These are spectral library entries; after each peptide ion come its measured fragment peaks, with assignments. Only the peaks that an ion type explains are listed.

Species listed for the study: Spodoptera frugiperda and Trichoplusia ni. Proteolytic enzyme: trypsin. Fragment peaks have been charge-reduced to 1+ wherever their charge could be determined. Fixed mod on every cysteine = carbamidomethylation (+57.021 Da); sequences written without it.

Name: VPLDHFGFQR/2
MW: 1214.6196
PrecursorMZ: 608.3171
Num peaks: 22
169.134 6 a(2)+
175.119 5 y(1)+
183.149 6 internal PL-CO
197.129 9 b(2)+
211.144 2 internal PL
253.092 1 internal DH
326.171 8 internal PLD
400.160 1 internal DHF
425.240 2 b(4)+
463.232 3 internal PLDH
501.249 1 y(8)-H2O++
507.268 14 y(4)+
562.298 1 b(5)+
610.298 2 internal PLDHF
654.337 24 y(5)+
791.396 40 y(6)+
888.411 2 y(7)-H2O+
906.424 38 y(7)+
1019.508 35 y(8)+
1098.547 9 y(9)-H2O+
1116.559 100 y(9)+
1215.623 40 precursor+
Conf.: confident